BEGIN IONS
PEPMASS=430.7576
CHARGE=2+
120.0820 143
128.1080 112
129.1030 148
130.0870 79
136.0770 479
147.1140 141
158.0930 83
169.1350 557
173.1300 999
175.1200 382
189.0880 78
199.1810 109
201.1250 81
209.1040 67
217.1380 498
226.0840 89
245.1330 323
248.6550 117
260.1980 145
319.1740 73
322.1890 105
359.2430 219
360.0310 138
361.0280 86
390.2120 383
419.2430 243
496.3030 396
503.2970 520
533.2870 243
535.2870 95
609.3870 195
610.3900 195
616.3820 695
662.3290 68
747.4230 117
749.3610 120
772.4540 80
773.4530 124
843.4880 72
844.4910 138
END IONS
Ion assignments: y1+ +R at 175.12 | y3+ +SG at 319.17 | y4+ +A at 390.21 | y5+ +I at 503.30 | y6+ +I at 616.38 | y7+ +M at 747.42 | b2+ +LM at 245.13 | y1-NH3+ at 158.09 | a2+ at 217.14
Peptide: LMIIASGR (very high, 99%)
Mods: none
Chemical formula: C37H69N11O10S
Calculated mass: 859.4950 Da
Precursor mass error: +6.6 ppm
Matched intensity: 34%
Bonds covered: 6 of 7
Neutral mass: 859.501 Da
Residues the ladder does not order: S6-G7

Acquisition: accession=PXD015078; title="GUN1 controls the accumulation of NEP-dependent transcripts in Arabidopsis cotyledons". Species: Arabidopsis thaliana. Sample details: strain: Col-0; genotype: wild type; material: seedlings (cotyledons); treatment: lincomycin; time: 6 days after sowing; extract: soluble protein fraction. Enzyme used for proteolysis: trypsin. The instrument in this experiment was Q Exactive.